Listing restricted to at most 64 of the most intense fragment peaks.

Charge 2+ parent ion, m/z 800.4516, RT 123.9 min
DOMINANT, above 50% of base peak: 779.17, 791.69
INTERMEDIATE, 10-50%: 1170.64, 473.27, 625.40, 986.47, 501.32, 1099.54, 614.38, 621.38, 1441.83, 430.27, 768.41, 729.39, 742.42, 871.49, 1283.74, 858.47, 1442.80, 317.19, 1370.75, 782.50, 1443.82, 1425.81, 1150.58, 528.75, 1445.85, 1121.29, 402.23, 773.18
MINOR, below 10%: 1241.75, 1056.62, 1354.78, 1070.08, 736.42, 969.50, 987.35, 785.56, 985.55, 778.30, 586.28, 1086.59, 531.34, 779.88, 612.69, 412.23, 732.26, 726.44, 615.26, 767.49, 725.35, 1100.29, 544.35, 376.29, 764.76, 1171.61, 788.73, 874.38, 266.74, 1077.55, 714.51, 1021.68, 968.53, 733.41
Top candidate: (tmt)-SLAIQENANALAR, 99%
Precursor error: -3.5 ppm
Cleavages seen: 11 of 12
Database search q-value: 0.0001
Taxon: Rattus norvegicus
Neutral mass: 1598.889 Da
Residues the ladder does not order: N9-A10
Peak assignments: 791.69 is precursor-H2O^2, 1170.64 is y11, 473.27 is a3, 986.47 is y9, 501.32 is b3, 1099.54 is y10, 614.38 is b4, 430.27 is y4 or b2, 729.39 is y7, 742.42 is b5, 871.49 is b6, 1283.74 is y12, 858.47 is y8, 317.19 is b1, 1425.81 is b12, 402.23 is a2, 1241.75 is b10, 1056.62 is b8, 1354.78 is b11, 969.50 is y9-NH3, 987.35 is y9+i, 985.55 is b7, 725.35 is b5-NH3, 544.35 is y5, 1171.61 is y11+i, 714.51 is a5

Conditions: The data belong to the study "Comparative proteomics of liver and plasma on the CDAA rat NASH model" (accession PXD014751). Sample organism: Rattus norvegicus. Recorded for this sample: strain: Han Wistar (RjHan:WI); time: 12 weeks on diet; diet: CDAA and CSAA animals mixed in one TMT plex. Proteins were digested with trypsin. Acquisition: CID on Orbitrap Fusion Lumos. MS2 resolution: low (0.5 m/z tolerance).